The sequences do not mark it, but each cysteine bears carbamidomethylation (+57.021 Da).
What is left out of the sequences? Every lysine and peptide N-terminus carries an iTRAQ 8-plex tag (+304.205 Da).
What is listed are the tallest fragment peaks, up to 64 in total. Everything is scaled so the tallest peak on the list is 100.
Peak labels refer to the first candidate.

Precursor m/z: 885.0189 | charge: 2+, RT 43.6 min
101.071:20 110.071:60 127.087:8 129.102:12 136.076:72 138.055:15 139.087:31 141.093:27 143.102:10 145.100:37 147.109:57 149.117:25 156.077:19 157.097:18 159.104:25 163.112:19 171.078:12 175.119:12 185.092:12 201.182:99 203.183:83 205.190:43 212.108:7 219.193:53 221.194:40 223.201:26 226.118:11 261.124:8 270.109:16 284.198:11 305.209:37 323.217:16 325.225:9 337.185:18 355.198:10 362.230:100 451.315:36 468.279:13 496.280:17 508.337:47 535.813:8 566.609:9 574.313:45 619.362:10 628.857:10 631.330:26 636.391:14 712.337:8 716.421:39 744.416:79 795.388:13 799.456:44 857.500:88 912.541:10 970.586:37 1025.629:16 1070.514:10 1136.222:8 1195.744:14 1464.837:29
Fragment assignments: y1 +K = 451.315 | y2 +G = 508.337 | y3 +Q = 636.391 | y4 +Y = 799.456 | y5 +I = 912.541 | y6 +L = 1025.629 | y8 +GL = 1195.744 | b1 +G = 362.230 | b3 +PN[+0.9840] = 574.313 | b4 +G = 631.330 | b5 +L = 744.416 | b6 +L = 857.500 | b7 +I = 970.586 | y3-17 = 619.362 | a5 = 716.421 | internal PN[+0.9840]G = 270.109 | internal GLL = 284.198 | immonium Q = 101.071 | immonium Y = 136.076 | cleaved tag = 305.209
Sequence: GPN[+0.9840]GLLIYQGK [firm, 98%]
Theoretical neutral mass: 1768.0344 Da; Cleavages seen: 9 of 10; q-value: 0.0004; Precursor neutral mass: 1768.023 Da; Order taken from the database: P2-N3

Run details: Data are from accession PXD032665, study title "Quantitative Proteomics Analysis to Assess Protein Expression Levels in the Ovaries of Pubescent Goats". Taxon: Capra hircus. Sample details: strain: Anhui white goat; material: ovary; itraq mix: prepubertal and pubertal ovaries. Peptides were generated by digestion with trypsin. The spectra were recorded on Q Exactive HF.